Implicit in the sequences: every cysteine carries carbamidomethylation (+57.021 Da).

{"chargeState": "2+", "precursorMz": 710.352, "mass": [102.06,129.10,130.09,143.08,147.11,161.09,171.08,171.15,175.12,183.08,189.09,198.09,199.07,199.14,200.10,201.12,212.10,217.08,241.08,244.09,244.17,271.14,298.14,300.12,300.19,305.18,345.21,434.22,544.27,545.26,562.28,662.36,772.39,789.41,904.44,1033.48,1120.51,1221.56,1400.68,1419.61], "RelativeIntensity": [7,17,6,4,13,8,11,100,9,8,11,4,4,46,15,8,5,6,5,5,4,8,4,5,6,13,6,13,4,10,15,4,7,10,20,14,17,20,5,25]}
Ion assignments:
102.06,immonium E
129.10,y1-H2O
130.09,y1-NH3
147.11,y1
161.09,int TS-CO
171.08,int TS-H2O
171.15,a2
189.09,int TS
199.07,int SE-H2O
199.14,b2
201.12,int VT
217.08,int SE
244.09,int DQ
300.19,b3
305.18,y3
434.22,y4
544.27,y5-H2O
545.26,y5-NH3
562.28,y5
772.39,y7-NH3
789.41,y7
904.44,y8
1033.48,y9
1120.51,y10
1221.56,y11
Likeliest peptide: VVTSEDQVQEGTK [secure, 99%]
PTMs: none
Share of listed intensity explained: 78%
Bond coverage: 9 of 12
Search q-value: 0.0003
Protein's organism: Homo sapiens
Neutral mass: 1418.689 Da

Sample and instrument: The sample derives from Homo sapiens. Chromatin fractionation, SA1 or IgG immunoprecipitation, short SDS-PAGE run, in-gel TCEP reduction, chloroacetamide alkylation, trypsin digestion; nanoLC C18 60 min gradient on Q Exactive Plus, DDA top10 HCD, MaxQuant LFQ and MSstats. The sample: strain: HCT116 RAD21-mAID-mClover OsTIR1; material: chromatin-bound protein immunoprecipitate. enzyme=trypsin. Where isotope peaks gave a fragment's charge, it was converted to its singly charged m/z.